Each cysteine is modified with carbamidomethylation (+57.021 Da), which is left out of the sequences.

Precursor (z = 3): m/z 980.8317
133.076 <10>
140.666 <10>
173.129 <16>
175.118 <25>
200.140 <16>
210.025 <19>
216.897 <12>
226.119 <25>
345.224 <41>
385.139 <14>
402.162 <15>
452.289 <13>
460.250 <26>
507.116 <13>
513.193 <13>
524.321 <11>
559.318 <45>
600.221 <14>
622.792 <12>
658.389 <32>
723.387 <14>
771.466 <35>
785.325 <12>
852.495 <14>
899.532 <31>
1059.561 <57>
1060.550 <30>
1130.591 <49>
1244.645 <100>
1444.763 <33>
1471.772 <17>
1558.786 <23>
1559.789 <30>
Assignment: EGTDQSQGKPQLISNINACQLVVDAVR
P(correct): 85%
Not ruled out: something unlisted (15%)
PTMs: only the fixed ones
Molecular formula: C122H206N38O44S
Precursor error: -1.3 ppm
Cleavages seen: 12 of 26
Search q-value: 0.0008
Precursor neutral mass: 2939.473 Da
Residues whose order the peaks leave open: E1-I13, N15-I16, A25-V26
Fragment assignments: 175.118 = y1, 345.224 = y3, 460.250 = y4, 559.318 = y5, 658.389 = y6, 771.466 = y7, 899.532 = y8, 1059.561 = y9, 1130.591 = y10, 1244.645 = y11, 1471.772 = y13, 1558.786 = y14, 385.139 = b4-H2O, 513.193 = b5-H2O, 600.221 = b6-H2O, 226.119 = int. PQ, 402.162 = int. GTDQ, 452.289 = int. PQLI, 1559.789 = y14 isotope

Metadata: Enzymatic digestion was performed using trypsin. Acquired on Q Exactive with HCD.